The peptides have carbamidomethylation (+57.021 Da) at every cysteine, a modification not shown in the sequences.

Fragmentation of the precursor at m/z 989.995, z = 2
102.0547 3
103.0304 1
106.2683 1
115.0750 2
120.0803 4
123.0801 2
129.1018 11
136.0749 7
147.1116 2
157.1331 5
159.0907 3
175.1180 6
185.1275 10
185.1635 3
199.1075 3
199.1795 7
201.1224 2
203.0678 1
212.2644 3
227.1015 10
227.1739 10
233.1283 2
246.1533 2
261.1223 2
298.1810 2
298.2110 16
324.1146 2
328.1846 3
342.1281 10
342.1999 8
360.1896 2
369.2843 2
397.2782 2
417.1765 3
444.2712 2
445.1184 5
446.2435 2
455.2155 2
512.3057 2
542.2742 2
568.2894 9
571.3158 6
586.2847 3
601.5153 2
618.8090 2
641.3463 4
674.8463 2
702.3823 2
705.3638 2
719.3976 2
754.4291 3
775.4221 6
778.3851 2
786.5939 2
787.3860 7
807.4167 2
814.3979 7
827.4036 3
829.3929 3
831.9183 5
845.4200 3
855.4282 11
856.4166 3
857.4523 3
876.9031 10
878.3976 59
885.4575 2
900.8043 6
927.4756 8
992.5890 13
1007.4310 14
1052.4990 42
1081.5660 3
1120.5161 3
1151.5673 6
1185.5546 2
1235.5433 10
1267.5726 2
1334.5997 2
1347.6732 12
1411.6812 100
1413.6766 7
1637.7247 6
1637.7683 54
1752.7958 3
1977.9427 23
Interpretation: LLDPEPYVGEM(ox)STATLAR (confidence 0.90)
Mods: oxidation on M11 | Calculated mass: 1977.9717 Da | Share of listed intensity explained: 52% | From protein: Cullin-associated NEDD8-dissociated protein 2 (Cand2, Q6ZQ73) | Location: 559-576 | Taxon: Mus musculus | Measured neutral mass: 1977.975 Da
Peak assignments: 1411.6812 (y13), 1637.7683 (y15), 1052.4990 (y10), 1347.6732 (y13-CH4SO), 227.1015 (internal PE), 876.9031 (y16^2+), 227.1739 (b2), 342.1281 (internal DPE), 185.1275 (internal LA), 568.2894 (b5), 342.1999 (b3), 927.4756 (b8), 199.1795 (a2), 136.0749 (Imm-Y), 175.1180 (y1), 1151.5673 (y11), 157.1331 (internal LA-CO), 102.0547 (Imm-E), 199.1075 (internal PE-CO), 586.2847 (internal PEPYV), 1752.7958 (y16), 324.1146 (internal DPE-H2O), 719.3976 (y7), 233.1283 (internal PY-CO), 261.1223 (internal PY), 360.1896 (internal PYV), 246.1533 (y2)

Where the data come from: Organisms in this study: Homo sapiens and Mus musculus. Sample conditions: method: HCD, Orbitrap MS/MS peak list (MaxQuant). The protease used was trypsin. The software merged each recognised isotope cluster into one peak at charge 1.